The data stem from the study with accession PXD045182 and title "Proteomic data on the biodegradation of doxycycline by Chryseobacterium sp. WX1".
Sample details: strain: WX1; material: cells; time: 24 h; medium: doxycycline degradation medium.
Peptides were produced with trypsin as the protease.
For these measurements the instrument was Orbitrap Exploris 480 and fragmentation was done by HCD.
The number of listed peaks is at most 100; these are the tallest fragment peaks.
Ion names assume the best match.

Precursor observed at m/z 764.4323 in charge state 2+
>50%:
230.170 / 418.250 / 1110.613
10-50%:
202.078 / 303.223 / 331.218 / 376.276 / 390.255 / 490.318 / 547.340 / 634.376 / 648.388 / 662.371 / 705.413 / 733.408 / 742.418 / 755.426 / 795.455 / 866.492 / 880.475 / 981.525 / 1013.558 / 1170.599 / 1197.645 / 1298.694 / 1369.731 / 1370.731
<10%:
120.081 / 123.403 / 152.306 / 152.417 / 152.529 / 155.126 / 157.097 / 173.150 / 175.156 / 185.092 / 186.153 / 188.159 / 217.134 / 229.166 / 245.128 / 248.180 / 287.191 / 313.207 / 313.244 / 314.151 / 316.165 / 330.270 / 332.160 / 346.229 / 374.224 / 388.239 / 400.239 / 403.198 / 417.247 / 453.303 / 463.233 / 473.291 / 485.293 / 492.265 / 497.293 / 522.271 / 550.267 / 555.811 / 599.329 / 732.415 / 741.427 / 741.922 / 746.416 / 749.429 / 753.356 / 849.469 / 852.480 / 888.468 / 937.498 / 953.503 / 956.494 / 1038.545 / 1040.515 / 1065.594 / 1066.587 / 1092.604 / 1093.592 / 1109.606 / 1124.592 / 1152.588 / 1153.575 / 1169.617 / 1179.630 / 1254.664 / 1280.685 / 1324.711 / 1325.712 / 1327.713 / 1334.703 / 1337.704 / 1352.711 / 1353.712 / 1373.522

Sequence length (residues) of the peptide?
It contains 10 residues.

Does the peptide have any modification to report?
Yes, the peptide carries a TMT 6/10/11-plex tag on the N-terminus and a TMT 6/10/11-plex tag on K10.

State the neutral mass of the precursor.
(m/z − 1.00728) × 2 = 1526.850 Da.

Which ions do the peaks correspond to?
m/z 376.28: y1 +K[+229.1629]
m/z 490.32: y2 +N
m/z 547.34: y3 +G
m/z 648.39: y4 +T
m/z 795.46: y5 +F
m/z 866.49: y6 +A
m/z 1013.56: y7 +F
m/z 1110.61: y8 +P
m/z 555.81: y8(2+)
m/z 1197.65: y9 +S
m/z 599.33: y9(2+)
m/z 331.22: b1 +[+229.1629]-T
m/z 418.25: b2 +S
m/z 662.37: b4 +PF
m/z 733.41: b5 +A
m/z 880.48: b6 +F
m/z 981.53: b7 +T
m/z 1038.55: b8 +G
m/z 1152.59: b9 +N
m/z 473.29: y2-NH3
m/z 849.47: y6-NH3
m/z 1092.60: y8-H2O
m/z 1093.59: y8-NH3
m/z 1179.63: y9-H2O
m/z 400.24: b2-H2O
m/z 497.29: b3-H2O
m/z 303.22: a1
m/z 390.26: a2
m/z 634.38: a4
m/z 705.41: a5
m/z 852.48: a6
m/z 1124.59: a9
m/z 755.43: precursor-H2O(2+)
m/z 157.10: int SP-CO
m/z 185.09: int SP
m/z 217.13: int PF-CO
m/z 245.13: int PF
m/z 314.15: int SPF-H2O
m/z 316.17: int PFA
m/z 332.16: int SPF
m/z 403.20: int SPFA
m/z 463.23: int PFAF
m/z 120.08: imm. F
m/z 230.17: whole tag

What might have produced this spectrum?
[+229.1629]-TSPFAFTGNK[+229.1629] (0.99)

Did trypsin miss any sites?
Missed sites: 0.

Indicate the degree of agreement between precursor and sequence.
Theory gives m/z 764.4322; the error is then +0.1 ppm.

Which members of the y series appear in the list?
y1, y2, y3, y4, y5, y6, y7, y8 and y9.